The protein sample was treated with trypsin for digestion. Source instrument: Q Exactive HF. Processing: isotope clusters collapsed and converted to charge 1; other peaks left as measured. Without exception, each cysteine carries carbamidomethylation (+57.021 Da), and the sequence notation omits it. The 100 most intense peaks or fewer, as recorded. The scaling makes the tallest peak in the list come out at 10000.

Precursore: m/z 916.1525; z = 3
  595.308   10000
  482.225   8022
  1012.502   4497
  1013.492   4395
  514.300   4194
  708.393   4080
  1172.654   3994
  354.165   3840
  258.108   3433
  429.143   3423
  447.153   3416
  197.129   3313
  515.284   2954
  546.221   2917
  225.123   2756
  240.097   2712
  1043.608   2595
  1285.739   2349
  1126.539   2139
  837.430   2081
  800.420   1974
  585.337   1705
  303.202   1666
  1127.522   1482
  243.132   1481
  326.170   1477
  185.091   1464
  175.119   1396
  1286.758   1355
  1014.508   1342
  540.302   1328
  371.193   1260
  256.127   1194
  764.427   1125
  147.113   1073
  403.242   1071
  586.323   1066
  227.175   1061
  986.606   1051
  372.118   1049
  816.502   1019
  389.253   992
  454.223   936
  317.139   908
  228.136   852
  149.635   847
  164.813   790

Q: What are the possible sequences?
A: [Gln->pyro-Glu]-QIEQLLELLTTEILNPDSQAPNGVK [0.99]

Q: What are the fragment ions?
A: {"147.113": "y1", "303.202": "y3", "514.300": "y5", "585.337": "y6", "800.420": "y8", "1012.502": "y10", "1126.539": "y11", "225.123": "b2", "354.165": "b3", "482.225": "b4", "595.308": "b5", "708.393": "b6", "837.430": "b7", "197.129": "a2", "326.170": "a3", "227.175": "int LL", "228.136": "int LN", "240.097": "int EQ-H2O", "243.132": "int IE", "258.108": "int EQ", "371.193": "int IEQ"}

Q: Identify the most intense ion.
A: At m/z 595.308: b5, corresponding to the first 5 residues (QIEQL), charge 1+.

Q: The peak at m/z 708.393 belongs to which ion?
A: The peak at m/z 708.393 belongs to b6, i.e. the first 6 residues (QIEQLL), charge 1+.

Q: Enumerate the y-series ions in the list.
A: y1, y3, y5, y6, y8, y10 and y11.

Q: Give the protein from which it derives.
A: Ribosomal RNA processing 1 (Rrp1, A0A3L7IEK8), residues 142 to 166 (not unique: other genes encoding it, 1).